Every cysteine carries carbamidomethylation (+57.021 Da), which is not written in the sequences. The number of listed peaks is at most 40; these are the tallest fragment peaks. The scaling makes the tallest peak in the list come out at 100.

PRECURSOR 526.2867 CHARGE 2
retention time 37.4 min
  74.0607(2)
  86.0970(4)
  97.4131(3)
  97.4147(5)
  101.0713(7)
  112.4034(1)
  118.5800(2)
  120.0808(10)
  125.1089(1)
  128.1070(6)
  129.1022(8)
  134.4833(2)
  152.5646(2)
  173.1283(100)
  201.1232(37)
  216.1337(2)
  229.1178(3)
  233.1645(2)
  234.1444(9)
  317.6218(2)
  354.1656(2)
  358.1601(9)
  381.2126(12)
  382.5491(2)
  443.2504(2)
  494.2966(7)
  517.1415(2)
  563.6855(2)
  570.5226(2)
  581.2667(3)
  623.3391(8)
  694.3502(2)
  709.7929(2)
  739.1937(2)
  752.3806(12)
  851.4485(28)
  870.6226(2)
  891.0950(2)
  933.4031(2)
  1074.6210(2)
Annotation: 173.13 = a2; 201.12 = b2; 851.45 = y7; 381.21 = y3; 752.38 = y6; 120.08 = imm F; 234.14 = y2; 358.16 = VEE internal; 129.10 = y1-H2O; 623.34 = y5; 494.30 = y4; 86.10 = imm L/I; 229.12 = VE internal; 74.06 = a1; 216.13 = y2-H2O
Sequences that fit:
1. TVVEEIFSK: very high, 99%
Modifications: none
Elemental formula: C48H78N10O16
Monoisotopic mass: 1050.5597 Da
Precursor mass error: -0.8 ppm
Explained intensity: 81%

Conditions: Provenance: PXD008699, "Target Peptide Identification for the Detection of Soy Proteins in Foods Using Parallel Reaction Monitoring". The biological material was derived from Glycine max. Conditions of this sample: material: seed (soy ingredient); extract: Tris-HCl urea DTT PVPP buffer, tryptic digest. The sample was digested using trypsin. Instrument and fragmentation method: Q Exactive, HCD.